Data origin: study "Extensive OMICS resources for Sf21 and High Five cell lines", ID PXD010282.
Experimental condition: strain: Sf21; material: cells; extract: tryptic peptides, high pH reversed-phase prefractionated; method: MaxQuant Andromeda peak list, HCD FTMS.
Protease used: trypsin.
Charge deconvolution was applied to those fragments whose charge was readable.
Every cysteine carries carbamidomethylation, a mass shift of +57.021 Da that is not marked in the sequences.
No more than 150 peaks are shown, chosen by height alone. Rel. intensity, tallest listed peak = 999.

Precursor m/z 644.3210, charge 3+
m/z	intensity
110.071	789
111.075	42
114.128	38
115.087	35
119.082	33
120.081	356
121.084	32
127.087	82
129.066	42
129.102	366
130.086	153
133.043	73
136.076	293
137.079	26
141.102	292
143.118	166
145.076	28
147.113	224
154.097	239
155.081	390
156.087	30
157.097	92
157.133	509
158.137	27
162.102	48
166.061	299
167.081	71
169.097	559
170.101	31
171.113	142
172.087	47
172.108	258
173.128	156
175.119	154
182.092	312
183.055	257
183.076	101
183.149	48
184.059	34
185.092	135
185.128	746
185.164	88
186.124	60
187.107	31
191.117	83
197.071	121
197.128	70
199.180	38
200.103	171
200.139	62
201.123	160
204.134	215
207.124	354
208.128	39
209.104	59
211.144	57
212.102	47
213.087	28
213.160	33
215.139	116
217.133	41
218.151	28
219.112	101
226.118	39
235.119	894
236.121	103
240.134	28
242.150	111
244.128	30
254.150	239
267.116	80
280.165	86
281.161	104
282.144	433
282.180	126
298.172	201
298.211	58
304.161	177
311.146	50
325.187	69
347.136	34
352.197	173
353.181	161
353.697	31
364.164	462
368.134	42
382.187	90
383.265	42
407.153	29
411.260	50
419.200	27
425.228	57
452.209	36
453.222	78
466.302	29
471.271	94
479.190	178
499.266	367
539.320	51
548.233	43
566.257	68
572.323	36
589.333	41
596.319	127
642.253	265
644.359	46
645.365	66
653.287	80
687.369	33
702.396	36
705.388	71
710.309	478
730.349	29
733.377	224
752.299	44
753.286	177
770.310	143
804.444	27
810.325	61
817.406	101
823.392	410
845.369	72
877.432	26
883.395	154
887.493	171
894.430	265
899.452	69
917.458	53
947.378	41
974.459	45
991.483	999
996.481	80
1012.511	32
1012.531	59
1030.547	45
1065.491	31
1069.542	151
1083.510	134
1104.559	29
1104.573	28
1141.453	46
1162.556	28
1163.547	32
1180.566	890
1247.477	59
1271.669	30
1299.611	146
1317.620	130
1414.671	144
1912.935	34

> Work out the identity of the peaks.
y(10): 1180.566
imm. H: 110.071
y(3): 364.164
b(3)-NH3: 282.144
b(5)-H2O: 499.266
y(1)-H2O: 129.102
imm. F: 120.081
b(2)-H2O: 182.092
imm. Y: 136.076
y(5): 642.253
a(2): 172.108
y(1): 147.113
b(7)-H2O: 733.377
y(2): 204.134
y(4): 479.190
y(6)-NH3: 753.286
b(4)-H2O: 352.197
b(2): 200.103
b(4)-NH3: 353.181
y(7): 883.395
y(1)-NH3: 130.086
y(11)-H2O: 1299.611
y(12): 1414.671
y(6): 770.310
y(9): 1083.510
y(11): 1317.620
b(6)-H2O: 596.319
internal-AVA: 242.150
b(3)-H2O: 281.161
b(2)-NH3: 183.076
internal-FPH: 382.187
y(8): 996.481
internal-AFPH: 453.222
imm. C(cam): 133.043
y(2)-H2O: 186.124
b(9)-H2O: 917.458
internal-PSLLQ: 539.320
internal-PSLL: 411.260
b(10)-H2O: 1030.547
y(6)-H2O: 752.299
imm. H iso1: 111.075
b(11)-H2O(2+): 572.323
y(3)-NH3: 347.136
imm. F iso1: 121.084
y(10)-NH3: 1163.547
y(2)-NH3: 187.107
y(9)-H2O: 1065.491
internal-QYD: 407.153
y(10)-H2O: 1162.556
internal-PHPS: 419.200
imm. Y iso1: 137.079

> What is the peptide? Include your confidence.
1) QAVAFPHPSLLQYDCGK, 99%

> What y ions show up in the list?
y1, y2, y3, y4, y5, y6, y7, y8, y9, y10, y11 and y12.

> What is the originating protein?
Helicase domino (LOC118266794, A0A9R0F3K4, Spodoptera frugiperda), residues 1092 to 1108 (shared; other genes: 2).